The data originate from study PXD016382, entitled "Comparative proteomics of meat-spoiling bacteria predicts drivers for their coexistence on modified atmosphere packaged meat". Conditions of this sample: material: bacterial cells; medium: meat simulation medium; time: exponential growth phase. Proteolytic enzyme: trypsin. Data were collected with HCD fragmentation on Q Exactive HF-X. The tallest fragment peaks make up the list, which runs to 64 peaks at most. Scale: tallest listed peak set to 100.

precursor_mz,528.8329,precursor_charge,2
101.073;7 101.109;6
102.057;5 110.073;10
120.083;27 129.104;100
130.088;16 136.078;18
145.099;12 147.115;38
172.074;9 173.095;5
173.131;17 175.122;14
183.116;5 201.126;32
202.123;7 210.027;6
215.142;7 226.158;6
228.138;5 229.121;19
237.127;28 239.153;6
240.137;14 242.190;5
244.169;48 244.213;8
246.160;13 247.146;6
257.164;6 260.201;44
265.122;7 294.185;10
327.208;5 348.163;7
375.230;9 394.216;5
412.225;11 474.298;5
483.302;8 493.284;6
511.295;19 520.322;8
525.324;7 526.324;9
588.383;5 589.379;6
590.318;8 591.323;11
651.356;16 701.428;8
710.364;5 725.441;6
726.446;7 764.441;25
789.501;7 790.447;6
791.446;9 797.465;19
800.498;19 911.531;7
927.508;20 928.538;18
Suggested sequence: KQVNLVDLK
Estimated confidence: confident
Modified residues: none; Calculated monoisotopic mass: 1055.6339 Da; Precursor mass error: +16.4 ppm; Share of listed intensity explained: 37%; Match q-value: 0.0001; Protein: LysR family transcriptional regulator (gltC, A0A1D2KXY6); Residues: 180-188; Organism: Brochothrix thermosphacta; Neutral mass: 1055.651 Da; Order taken from the database: K1-Q2, N4-L5
Fragment ions: Q immonium at 101.07, a1 at 101.11, y1-H2O at 129.10, y1-NH3 at 130.09, y1 at 147.12, b2-H2O at 239.15, b2-NH3 at 240.14, y2-H2O at 242.19, b2 at 257.16, y2 at 260.20, internal VNL at 327.21, y3 at 375.23, y4 at 474.30, parent-NH3^2 at 520.32, y6 at 701.43, b7 at 797.47, y7 at 800.50, y8-NH3 at 911.53